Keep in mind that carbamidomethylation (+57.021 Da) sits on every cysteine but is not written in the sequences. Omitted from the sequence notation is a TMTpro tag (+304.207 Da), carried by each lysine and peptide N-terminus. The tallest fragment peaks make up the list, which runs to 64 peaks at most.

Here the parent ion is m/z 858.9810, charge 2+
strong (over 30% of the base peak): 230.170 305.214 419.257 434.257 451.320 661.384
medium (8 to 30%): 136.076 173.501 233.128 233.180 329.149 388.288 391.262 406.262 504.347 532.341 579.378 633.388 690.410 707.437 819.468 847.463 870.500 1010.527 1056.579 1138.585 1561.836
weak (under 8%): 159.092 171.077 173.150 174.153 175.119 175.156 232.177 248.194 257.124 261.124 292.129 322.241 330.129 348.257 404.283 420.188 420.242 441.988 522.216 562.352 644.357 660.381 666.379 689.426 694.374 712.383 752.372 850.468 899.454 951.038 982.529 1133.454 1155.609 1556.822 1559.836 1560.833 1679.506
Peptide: NLEWYQQK (confidence 0.99)
Molecular formula: C67[13C]14H123N15[15N]4O21
Precursor error: -1.0 ppm
Intensity explained: 52%
Backbone bonds with an ion: 7 of 7
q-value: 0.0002
Measured neutral mass: 1715.947 Da
Residues whose order the peaks leave open: none
Fragment ions: 136.076: Y immonium, 159.092: W immonium, 257.124: QQ internal, 292.129: YQ internal, 305.214: intact tag, 391.262: a1, 419.257: b1, 420.188: YQQ internal, 451.320: y1, 504.347: a2, 532.341: b2, 562.352: y2-17, 579.378: y2, 633.388: a3, 644.357: b3-17, 661.384: b3, 689.426: y3-18, 690.410: y3-17, 707.437: y3, 819.468: a4, 847.463: b4, 850.468: p-17(2+), 870.500: y4, 982.529: a5, 1010.527: b5, 1056.579: y5, 1138.585: b6

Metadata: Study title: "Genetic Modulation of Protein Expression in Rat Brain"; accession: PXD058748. The sample analysed here came from Rattus norvegicus. Cleavage enzyme: trypsin. Instrument: Orbitrap Fusion (fragmentation by HCD).